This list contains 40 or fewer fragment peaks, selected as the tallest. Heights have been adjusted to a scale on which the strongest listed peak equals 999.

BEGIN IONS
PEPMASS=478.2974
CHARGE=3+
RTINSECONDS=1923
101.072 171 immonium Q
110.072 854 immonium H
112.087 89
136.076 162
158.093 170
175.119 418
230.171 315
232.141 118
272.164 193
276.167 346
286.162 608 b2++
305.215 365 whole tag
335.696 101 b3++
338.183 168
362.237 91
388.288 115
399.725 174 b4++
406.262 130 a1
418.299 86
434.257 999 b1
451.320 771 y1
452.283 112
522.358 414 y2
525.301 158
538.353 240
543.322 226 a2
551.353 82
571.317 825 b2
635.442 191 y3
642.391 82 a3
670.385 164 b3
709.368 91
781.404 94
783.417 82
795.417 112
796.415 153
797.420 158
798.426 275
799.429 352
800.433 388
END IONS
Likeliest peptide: [TMTpro]-EHVQLAK[TMTpro]
Probability: 99%
Could also be: none close
Formula: C52[13C]14H111N13[15N]4O17
Explained intensity: 57%
Precursor neutral mass: 1431.870 Da

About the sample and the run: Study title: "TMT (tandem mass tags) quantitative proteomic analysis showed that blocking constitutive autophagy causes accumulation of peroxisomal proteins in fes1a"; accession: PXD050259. Species sampled: Arabidopsis thaliana. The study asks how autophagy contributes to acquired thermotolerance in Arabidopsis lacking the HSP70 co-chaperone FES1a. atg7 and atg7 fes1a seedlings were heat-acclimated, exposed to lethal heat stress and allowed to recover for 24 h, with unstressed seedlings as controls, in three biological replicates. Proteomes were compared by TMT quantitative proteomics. Sample conditions: material: seedlings; medium: MS solid medium. Protease: trypsin. Recorded with HCD fragmentation (instrument: Q Exactive HF).